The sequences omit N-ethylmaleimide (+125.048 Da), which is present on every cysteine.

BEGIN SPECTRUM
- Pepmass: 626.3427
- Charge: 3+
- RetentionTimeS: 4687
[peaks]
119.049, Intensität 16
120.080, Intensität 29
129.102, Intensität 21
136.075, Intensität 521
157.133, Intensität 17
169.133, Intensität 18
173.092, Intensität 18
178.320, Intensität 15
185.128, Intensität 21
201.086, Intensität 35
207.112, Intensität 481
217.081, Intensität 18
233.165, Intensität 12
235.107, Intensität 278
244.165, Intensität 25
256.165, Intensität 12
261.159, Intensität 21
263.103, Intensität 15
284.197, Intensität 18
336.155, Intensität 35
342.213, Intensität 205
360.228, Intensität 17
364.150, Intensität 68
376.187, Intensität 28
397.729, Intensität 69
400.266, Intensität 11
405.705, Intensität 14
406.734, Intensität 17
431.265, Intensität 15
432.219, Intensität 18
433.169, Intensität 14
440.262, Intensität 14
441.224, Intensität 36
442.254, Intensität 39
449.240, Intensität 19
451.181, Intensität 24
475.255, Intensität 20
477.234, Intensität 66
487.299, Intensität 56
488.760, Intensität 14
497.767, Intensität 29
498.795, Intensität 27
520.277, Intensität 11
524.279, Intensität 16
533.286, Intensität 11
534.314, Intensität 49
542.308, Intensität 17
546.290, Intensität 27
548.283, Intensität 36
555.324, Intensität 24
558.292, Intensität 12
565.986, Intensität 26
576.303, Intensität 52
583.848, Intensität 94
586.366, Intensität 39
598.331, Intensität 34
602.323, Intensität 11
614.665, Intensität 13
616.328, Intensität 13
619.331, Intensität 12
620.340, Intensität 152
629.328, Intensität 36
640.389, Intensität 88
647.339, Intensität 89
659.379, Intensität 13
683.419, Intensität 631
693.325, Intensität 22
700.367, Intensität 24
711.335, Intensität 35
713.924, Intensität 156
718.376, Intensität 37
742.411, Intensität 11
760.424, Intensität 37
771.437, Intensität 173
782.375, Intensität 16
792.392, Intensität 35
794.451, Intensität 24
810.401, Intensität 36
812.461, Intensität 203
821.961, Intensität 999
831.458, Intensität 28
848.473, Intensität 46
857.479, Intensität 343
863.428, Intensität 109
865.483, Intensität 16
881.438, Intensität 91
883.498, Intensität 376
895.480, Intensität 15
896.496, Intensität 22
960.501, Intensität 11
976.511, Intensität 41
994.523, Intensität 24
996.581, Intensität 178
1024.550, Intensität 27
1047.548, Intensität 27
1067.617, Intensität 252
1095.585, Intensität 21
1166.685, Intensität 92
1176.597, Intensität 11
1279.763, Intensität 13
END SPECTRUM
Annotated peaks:
ion	m/z
y2 +PK	244.165
y3 +R	400.266
y4 +S	487.299
y5 +V	586.366
y6 +P	683.419
y6++	342.213
y7 +E	812.461
y7++	406.734
y8 +A	883.498
y8++	442.254
y9 +I	996.581
y9++	498.795
y10 +A	1067.617
y10++	534.314
y11 +V	1166.685
y11++	583.848
y12 +L	1279.763
y12++	640.389
y13++ +F	713.924
y14++ +D	771.437
y15++ +T	821.961
y16++ +A	857.479
b2 +YA	235.107
b3 +T	336.155
b4 +D	451.181
b6 +FL	711.335
b7 +V	810.401
b8 +A	881.438
b9 +I	994.523
y1-H2O	129.102
y7-H2O	794.451
y7-H2O++	397.729
y8-H2O	865.483
y16-H2O++	848.473
b4-H2O	433.169
b6-H2O	693.325
b7-H2O	792.392
b8-H2O	863.428
b9-H2O	976.511
b10-H2O	1047.548
b11-H2O	1176.597
a2	207.112
p-H2O+++	620.340
internal AI-CO	157.133
internal AT	173.092
internal AI	185.128
internal AE	201.086
internal TD	217.081
internal FL-CO	233.165
internal AIA	256.165
internal FL	261.159
internal DF	263.103
internal LVA	284.197
internal FLV	360.228
internal TDF	364.150
internal DFL	376.187
internal FLVA	431.265
internal PVSR	440.262
internal DFLV	475.255
internal TDFL	477.234
imm(F)	120.080
imm(Y)	136.075
Rank 1: YATDFLVAIAEPVSRPK
Match confidence: 99%
Elemental formula: C87H137N21O25
Monoisotopic mass: 1876.0094 Da
Matched intensity: 88%

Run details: Organisms in this study: Yarrowia lipolytica and Rhodotorula toruloides. Experimental condition: strain: IFO0880; material: cells; method: label-free data-dependent acquisition, Orbitrap Fusion Lumos. The proteins were cleaved with trypsin. Acquired with HCD fragmentation.